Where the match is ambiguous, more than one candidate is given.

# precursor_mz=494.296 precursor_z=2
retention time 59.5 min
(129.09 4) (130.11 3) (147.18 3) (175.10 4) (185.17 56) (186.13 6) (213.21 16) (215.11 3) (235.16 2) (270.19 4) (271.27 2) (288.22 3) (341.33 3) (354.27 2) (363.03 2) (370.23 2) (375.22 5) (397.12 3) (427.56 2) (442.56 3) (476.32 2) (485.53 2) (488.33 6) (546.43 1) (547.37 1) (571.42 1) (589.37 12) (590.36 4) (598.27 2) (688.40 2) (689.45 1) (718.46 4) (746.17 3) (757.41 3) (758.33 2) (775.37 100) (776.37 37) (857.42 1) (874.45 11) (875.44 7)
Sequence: LVGETISIR
Conf.: near certain
Calculated mass: 986.5760 Da
Explained intensity: 81%
Backbone bonds with an ion: 8 of 8
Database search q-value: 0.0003
Protein: Titin isoform X1 (ttn.2, A0AC58GHF7)
Protein's organism: Danio rerio
Observed mass: 986.577 Da
Stretches of unproven order: none
Annotated peaks:
m/z 175.10: y1
m/z 185.17: a2
m/z 213.21: b2
m/z 288.22: y2
m/z 375.22: y3
m/z 488.33: y4
m/z 571.42: y5-H2O
m/z 589.37: y5
m/z 590.36: y5 M+1
m/z 718.46: y6
m/z 757.41: y7-H2O
m/z 775.37: y7
m/z 776.37: y7 M+1
m/z 874.45: y8
m/z 875.44: y8 M+1

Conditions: Sampled organism(s): Danio rerio. Sample conditions: material: extracellular vesicles. Digested with trypsin. Spectra were acquired by HCD fragmentation; the instrument was LTQ Orbitrap. The fragment scans are low resolution (about ±0.5 m/z).